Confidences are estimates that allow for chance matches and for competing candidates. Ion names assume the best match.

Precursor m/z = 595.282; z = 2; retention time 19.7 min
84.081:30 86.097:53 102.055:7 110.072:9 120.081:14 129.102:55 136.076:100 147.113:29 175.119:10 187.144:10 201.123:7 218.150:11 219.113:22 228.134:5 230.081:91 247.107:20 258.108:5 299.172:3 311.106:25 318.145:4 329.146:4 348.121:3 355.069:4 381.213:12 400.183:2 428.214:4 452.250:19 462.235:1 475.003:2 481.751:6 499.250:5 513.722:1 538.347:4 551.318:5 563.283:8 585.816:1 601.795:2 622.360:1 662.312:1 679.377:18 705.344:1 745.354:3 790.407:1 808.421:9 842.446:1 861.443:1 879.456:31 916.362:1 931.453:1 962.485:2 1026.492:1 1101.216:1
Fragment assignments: 84.081: Imm-K-NH3, 102.055: Imm-E, 129.102: y1-H2O, 136.076: Imm-Y, 147.113: y1, 201.123: y2-NH3, 218.150: y2, 228.134: GAV internal, 247.107: b2-CH4SO, 258.108: AEG internal, 299.172: GAVA internal, 311.106: b2, 318.145: b3-CH4SO, 329.146: AEGA internal, 348.121: M(+15.99)AE internal, 381.213: y3, 452.250: y4, 551.318: y5, 563.283: precursor-CH4SO++, 622.360: y6, 679.377: y7, 745.354: b8-CH4SO, 790.407: y8-H2O, 808.421: y8, 861.443: y9-H2O, 879.456: y9, 1026.492: y10
Top candidate: YM(+15.99)AEGAVAYAK, 0.99
Modifications: oxidation on M2; Formula: C53H80N12O17S; Monoisotopic mass: 1188.5485 Da; Matched intensity: 63%; Backbone bonds with an ion: 10 of 10; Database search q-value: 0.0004; Measured neutral mass: 1188.549 Da

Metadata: Peptides were produced with trypsin as the protease. Acquired on Q Exactive HF.